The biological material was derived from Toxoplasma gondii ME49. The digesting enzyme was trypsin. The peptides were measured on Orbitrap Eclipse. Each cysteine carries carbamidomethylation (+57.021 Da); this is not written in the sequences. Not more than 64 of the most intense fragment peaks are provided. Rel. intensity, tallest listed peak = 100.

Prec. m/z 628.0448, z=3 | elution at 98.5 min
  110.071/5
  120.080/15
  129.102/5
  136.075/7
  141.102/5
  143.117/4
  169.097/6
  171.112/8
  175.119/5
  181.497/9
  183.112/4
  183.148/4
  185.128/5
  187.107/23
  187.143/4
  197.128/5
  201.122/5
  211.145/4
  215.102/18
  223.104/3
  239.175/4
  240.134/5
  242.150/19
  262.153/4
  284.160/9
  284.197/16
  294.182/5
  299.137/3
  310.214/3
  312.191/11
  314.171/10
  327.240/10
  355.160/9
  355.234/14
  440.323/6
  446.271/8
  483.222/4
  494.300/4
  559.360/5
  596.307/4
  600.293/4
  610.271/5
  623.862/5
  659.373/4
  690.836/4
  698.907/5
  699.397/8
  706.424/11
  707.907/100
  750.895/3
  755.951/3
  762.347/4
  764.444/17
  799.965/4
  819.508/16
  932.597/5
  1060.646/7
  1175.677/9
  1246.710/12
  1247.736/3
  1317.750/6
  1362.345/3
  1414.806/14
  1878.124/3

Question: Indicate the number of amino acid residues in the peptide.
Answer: 18 amino acid residues.

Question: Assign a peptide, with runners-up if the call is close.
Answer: LGLALPAADQILFLGNKK
Assignment confidence: confident, 99%
Competing matches: nothing close

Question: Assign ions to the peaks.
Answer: 707.907 [y13++], 242.150 [int(QI)], 764.444 [y14++], 819.508 [y7+], 284.197 [b3+], 120.080 [imm(F)], 355.234 [b4+], 1414.806 [y13+], 1246.710 [y11+], 706.424 [y6+], 327.240 [a4+], 355.160 [int(PAAD)], 1175.677 [y10+], 171.112 [b2+], 446.271 [y4+], 699.397 [y13-NH3++], 1060.646 [y9+], 169.097 [int(PA)], 1317.750 [y12+], 559.360 [y5+], 129.102 [y1-H2O+], 240.134 [int(PAA)], 185.128 [int(LA)], 623.862 [y11++], 932.597 [y8+], 141.102 [int(PA-CO)], 698.907 [y13-H2O++], 183.148 [int(LP-CO)], 483.222 [int(PAADQ)], 143.117 [a2+], 659.373 [y12++], 799.965 [y15++], 596.307 [int(PAADQI)], 211.145 [int(LP)]

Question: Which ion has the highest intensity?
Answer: Ion y13++ is the peak at m/z 707.907: the last 13 residues (PAADQILFLGNKK), charge 2+.

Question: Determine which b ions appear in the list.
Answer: b2, b3 and b4.